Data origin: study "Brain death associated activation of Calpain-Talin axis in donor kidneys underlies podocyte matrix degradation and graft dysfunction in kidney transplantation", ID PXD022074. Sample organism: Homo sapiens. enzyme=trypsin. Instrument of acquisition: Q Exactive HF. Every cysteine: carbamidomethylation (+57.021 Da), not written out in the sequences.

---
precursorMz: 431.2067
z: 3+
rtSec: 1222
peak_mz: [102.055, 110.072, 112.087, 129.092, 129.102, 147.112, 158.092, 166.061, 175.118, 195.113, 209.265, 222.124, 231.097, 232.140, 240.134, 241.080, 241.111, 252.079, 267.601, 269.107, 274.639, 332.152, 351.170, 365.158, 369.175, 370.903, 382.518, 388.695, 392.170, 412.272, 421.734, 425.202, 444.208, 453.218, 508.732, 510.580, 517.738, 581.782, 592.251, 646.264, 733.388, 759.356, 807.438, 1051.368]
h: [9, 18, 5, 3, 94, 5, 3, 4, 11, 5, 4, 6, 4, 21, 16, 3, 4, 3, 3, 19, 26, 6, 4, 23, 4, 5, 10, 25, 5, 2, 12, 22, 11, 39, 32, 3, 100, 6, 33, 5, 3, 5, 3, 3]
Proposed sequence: EKEELDRGCR
Match confidence: 0.99
Monoisotopic mass: 1290.5986 Da; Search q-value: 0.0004; Protein match: Hsp90 co-chaperone Cdc37 (CDC37, Q16543); Position in protein: 46-55; Order not shown by the fragments: G8-C9
What each peak is: 175.118 [y1+] | 392.170 [y3+] | 274.639 [y4++] | 332.152 [y5++] | 388.695 [y6++] | 453.218 [y7++] | 517.738 [y8++] | 581.782 [y9++] | 158.092 [y1-NH3+] | 646.264 [y5-NH3+] | 759.356 [y6-NH3+] | 444.208 [y7-H2O++] | 508.732 [y8-H2O++] | 240.134 [b2-H2O+] | 369.175 [b3-H2O+] | 102.055 [a1+] | 425.202 [parent-H2O+++] | 112.087 [imm. R-NH3]